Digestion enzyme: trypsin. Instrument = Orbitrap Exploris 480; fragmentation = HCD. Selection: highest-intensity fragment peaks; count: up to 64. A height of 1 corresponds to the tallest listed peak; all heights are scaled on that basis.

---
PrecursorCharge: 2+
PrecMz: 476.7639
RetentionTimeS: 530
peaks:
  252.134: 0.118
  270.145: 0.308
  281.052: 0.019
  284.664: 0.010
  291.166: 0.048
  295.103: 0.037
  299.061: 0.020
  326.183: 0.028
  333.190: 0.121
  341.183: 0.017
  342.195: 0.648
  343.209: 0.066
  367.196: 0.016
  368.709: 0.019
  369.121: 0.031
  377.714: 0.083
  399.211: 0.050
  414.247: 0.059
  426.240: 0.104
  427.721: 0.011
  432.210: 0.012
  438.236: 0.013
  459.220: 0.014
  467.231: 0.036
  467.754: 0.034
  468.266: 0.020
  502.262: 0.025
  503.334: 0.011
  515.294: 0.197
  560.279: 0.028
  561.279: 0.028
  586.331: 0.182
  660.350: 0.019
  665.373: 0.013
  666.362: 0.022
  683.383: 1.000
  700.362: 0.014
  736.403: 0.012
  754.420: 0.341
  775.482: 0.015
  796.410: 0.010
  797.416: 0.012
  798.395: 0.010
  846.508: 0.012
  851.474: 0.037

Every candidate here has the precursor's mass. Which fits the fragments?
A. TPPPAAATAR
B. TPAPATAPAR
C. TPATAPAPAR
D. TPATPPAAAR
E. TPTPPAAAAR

B, namely TPAPATAPAR. Count the b and y ions that match: 4 for A, 13 for B, 9 for C, 7 for D and 4 for E.

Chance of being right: 0.99
Explained peaks: {"y3 +PAR": 343.209, "y4 +A": 414.247, "y5 +T": 515.294, "y6 +A": 586.331, "y7 +P": 683.383, "y7++": 342.195, "y8 +A": 754.420, "y8++": 377.714, "y9 +P": 851.474, "y9++": 426.240, "b3 +TPA": 270.145, "b4 +P": 367.196, "b5 +A": 438.236, "y3-NH3": 326.183, "y6-H2O++": 284.664, "y7-H2O": 665.373, "y7-NH3": 666.362, "y7-H2O++": 333.190, "y8-H2O": 736.403, "y8-H2O++": 368.709, "b3-H2O": 252.134, "precursor-H2O++": 467.754, "internal-APAT": 341.183}